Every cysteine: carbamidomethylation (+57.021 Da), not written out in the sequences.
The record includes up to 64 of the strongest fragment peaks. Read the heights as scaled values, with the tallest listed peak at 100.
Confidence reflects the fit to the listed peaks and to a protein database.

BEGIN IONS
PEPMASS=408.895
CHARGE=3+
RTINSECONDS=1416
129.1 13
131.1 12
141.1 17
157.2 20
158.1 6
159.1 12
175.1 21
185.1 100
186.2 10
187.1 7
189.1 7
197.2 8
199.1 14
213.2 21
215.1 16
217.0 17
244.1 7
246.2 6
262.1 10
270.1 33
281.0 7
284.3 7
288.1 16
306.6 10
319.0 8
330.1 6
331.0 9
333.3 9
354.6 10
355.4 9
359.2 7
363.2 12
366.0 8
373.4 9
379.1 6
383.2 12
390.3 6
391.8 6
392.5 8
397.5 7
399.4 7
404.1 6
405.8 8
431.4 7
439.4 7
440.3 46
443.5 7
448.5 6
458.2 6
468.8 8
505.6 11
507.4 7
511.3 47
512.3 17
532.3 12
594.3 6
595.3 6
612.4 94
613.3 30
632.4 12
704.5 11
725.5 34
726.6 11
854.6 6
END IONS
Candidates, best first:
  VIASEITAGHAR (confident)
Modified residues: none
Molecular formula: C52H89N17O17
Calculated mass: 1223.6622 Da
Intensity explained: 49%
Backbone bonds with an ion: 10 of 11
Neutral mass: 1223.663 Da
Peaks accounted for: y1-H2O at 157.2, y1 at 175.1, a2 at 185.1, b2 at 213.2, y2 at 246.2, b3 at 284.3, y7^2 at 363.2, y3 at 383.2, y4 at 440.3, y5 at 511.3, y5 isotope at 512.3, y6-H2O at 594.3, y6 at 612.4, y7 at 725.5, y7 isotope at 726.6, y8 at 854.6

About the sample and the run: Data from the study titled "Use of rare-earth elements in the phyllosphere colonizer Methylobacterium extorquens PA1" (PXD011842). The material is from Methylorubrum extorquens PA1. Sample details: strain: PA1; material: bacterial cells; setting: in planta (Arabidopsis thaliana phyllosphere). Digestion: trypsin. Instrument and fragmentation method: Orbitrap Fusion, HCD. Fragment tolerance: 0.5 m/z.